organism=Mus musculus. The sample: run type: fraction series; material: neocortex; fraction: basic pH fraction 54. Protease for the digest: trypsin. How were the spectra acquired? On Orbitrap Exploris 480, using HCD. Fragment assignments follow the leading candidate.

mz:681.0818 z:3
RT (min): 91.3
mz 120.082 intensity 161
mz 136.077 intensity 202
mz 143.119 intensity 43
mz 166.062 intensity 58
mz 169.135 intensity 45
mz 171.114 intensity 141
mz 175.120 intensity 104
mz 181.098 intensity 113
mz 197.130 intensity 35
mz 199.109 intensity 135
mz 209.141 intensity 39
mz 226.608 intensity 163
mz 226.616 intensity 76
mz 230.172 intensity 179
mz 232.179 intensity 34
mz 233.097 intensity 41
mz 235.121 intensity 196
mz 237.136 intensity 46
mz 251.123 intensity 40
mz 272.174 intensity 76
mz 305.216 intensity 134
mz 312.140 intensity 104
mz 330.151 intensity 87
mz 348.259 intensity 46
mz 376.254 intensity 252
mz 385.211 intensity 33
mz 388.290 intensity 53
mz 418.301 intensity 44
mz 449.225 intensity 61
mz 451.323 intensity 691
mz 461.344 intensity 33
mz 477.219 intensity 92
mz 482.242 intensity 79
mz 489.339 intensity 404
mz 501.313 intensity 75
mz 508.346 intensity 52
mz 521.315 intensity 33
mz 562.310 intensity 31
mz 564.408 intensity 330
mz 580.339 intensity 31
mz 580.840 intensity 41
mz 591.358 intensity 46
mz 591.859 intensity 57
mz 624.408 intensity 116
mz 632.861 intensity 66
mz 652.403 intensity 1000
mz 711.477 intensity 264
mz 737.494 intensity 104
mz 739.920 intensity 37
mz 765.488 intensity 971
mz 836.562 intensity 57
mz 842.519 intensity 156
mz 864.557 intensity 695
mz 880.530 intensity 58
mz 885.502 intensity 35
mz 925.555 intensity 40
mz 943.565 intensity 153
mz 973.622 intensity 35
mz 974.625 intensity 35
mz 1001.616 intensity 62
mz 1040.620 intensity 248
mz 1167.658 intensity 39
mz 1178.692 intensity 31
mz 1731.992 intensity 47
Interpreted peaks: {"y1": 451.323, "y2": 564.408, "y3": 711.477, "y4": 842.519, "y5": 943.565, "y6": 1040.620, "b1": 376.254, "b2": 489.339, "b3": 652.403, "b4": 765.488, "b5": 864.557, "b6": 1001.616, "b6^2+": 501.313, "y5-H2O": 925.555, "y7-H2O^2+": 580.339, "b8-H2O^2+": 591.358, "a1": 348.259, "a2": 461.344, "a3": 624.408, "a4": 737.494, "a5": 836.562, "a6": 973.622, "internal PT-CO": 171.114, "internal PT-H2O": 181.098, "internal PT": 199.109, "internal VH-CO": 209.141, "internal TM": 233.097, "internal HP": 235.121, "internal VH": 237.136, "internal PTM-H2O": 312.140, "internal PTM": 330.151, "internal PTMF": 477.219, "imm. F": 120.082, "imm. Y": 136.077, "intact tag": 305.216, "y7-H2O^2+ isotope": 580.840, "b8-H2O^2+ isotope": 591.859, "a6 isotope": 974.625}
Possible peptides:
1. [+304.2071]-ALYIVHPTMFIK[+304.2071] [99%]
Chemical formula: C86[13C]14H159N17[15N]4O21S; Cleavages seen: 11 of 11; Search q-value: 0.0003; From protein: Rho GTPase-activating protein 1 (Arhgap1, Q5FWK3); Order taken from the database: none